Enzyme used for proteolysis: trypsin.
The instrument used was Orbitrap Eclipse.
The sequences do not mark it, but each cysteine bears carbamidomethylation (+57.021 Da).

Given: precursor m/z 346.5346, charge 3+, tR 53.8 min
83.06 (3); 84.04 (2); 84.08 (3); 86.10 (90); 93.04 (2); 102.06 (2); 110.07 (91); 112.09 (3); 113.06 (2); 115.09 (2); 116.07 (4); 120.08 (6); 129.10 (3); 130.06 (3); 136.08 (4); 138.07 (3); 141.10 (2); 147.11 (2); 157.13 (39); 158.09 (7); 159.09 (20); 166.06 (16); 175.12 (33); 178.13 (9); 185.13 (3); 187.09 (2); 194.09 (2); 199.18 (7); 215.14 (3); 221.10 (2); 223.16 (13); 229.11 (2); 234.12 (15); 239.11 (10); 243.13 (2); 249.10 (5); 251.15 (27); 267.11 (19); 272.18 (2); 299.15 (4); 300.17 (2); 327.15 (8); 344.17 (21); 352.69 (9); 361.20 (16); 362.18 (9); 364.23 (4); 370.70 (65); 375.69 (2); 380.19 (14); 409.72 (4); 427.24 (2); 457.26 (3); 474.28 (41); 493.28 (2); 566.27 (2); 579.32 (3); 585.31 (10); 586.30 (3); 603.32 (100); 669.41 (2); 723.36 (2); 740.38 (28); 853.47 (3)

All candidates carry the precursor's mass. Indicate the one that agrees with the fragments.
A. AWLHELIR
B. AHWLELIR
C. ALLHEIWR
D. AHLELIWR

C, namely ALLHEIWR.

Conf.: very high
What each peak is:
- 84.04: Imm-E-H2O
- 86.10: Imm-L/I
- 102.06: Imm-E
- 110.07: Imm-H
- 112.09: Imm-R-NH3
- 157.13: a2
- 158.09: y1-NH3
- 159.09: Imm-W
- 175.12: y1
- 185.13: b2
- 215.14: int(EI-CO)
- 223.16: int(LH-CO)
- 239.11: int(HE-CO)
- 243.13: int(EI)
- 249.10: int(HE-H2O)
- 251.15: int(LH)
- 267.11: int(HE)
- 272.18: int(IW-CO)
- 300.17: int(IW)
- 344.17: y2-NH3
- 361.20: y2
- 362.18: y5-NH3++
- 364.23: int(LLH)
- 370.70: y5++
- 380.19: int(LHE)
- 427.24: y6++
- 457.26: y3-NH3
- 474.28: y3
- 493.28: int(LLHE)
- 566.27: int(HEIW)
- 585.31: y4-H2O
- 586.30: y4-NH3
- 603.32: y4
- 723.36: y5-NH3
- 740.38: y5
- 853.47: y6